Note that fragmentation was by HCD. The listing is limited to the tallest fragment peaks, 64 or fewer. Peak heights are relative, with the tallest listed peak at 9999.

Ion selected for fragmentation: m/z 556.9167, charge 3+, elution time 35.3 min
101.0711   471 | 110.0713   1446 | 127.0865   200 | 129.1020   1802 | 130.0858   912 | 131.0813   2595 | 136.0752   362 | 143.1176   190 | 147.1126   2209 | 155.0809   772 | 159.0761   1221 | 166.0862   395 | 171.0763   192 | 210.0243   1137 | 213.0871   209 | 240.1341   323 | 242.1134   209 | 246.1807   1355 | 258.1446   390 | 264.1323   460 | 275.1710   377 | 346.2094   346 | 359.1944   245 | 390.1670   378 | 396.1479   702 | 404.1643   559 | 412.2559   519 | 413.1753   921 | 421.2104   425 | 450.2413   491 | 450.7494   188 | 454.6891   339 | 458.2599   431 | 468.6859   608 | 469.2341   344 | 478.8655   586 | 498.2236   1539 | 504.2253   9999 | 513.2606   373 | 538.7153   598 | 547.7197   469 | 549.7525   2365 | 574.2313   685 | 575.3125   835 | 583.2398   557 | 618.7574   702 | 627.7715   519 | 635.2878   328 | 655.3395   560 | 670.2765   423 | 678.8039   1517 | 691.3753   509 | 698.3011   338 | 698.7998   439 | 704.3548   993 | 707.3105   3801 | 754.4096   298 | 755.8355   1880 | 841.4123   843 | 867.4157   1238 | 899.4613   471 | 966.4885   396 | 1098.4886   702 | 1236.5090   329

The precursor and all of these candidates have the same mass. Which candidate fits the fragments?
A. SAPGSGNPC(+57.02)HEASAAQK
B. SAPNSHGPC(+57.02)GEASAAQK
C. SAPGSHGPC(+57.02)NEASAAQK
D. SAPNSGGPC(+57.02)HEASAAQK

Which one? A, SAPGSGNPC(+57.02)HEASAAQK.

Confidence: almost certain
Matched peaks: 504.23: y15^3, 707.31: y14^2, 131.08: a2, 549.75: y10^2, 147.11: y1, 755.84: y15^2, 129.10: y1-H2O, 678.80: y13^2, 110.07: imm. H, 159.08: b2, 704.35: y7, 413.18: int(PGSGN), 130.09: y1-NH3, 841.41: y8, 575.31: y6, 155.08: int(PG), 1098.49: y10, 574.23: b12-H2O^2, 538.72: b11-H2O^2, 583.24: b12^2, 101.07: imm. Q, 547.72: b11^2, 698.80: y14-NH3^2, 421.21: y8^2, 258.14: y2-NH3, 275.17: y2, 346.21: y3, 698.30: y14-H2O^2, 635.29: y12^2, 242.11: int(PGS), 127.09: int(PG-CO)